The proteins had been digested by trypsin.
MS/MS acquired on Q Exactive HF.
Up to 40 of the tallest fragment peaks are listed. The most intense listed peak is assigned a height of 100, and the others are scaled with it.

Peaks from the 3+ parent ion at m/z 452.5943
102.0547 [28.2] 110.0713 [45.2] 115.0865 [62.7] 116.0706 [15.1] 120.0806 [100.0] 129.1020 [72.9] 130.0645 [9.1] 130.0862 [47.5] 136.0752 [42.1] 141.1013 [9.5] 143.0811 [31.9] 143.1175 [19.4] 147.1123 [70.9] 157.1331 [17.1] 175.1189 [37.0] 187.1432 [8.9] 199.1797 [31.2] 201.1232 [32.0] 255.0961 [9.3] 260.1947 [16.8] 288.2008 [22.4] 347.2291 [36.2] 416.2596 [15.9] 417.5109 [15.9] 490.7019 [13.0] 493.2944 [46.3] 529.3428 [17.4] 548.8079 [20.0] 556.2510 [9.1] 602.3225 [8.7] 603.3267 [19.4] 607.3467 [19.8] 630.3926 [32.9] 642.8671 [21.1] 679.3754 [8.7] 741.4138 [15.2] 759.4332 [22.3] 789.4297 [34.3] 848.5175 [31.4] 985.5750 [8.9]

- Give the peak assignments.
  147.1123 y_1
260.1947 y_2
347.2291 y_3
848.5175 y_7
985.5750 y_8
493.2944 y_8 2+
607.3467 y_10 2+
642.8671 y_11 2+
143.0811 b_2
129.1020 y_1-H2O
130.0862 y_1-NH3
548.8079 y_9-H2O 2+
115.0865 a_2
201.1232 int(IS)
102.0547 imm. E
110.0713 imm. H
120.0806 imm. F

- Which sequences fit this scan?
  AAVEHFQLISLK [0.99]

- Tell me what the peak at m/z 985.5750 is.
  The annotation at m/z 985.5750 is y_8, which stands for the last 8 residues (HFQLISLK), charge 1+.

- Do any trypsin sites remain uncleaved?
  It has none.

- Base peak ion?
  m/z 120.0806 = imm. F; the immonium ion of phenylalanine.

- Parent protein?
  Golgi apparatus protein 1 (A0A7M7H793), residues 701 to 712.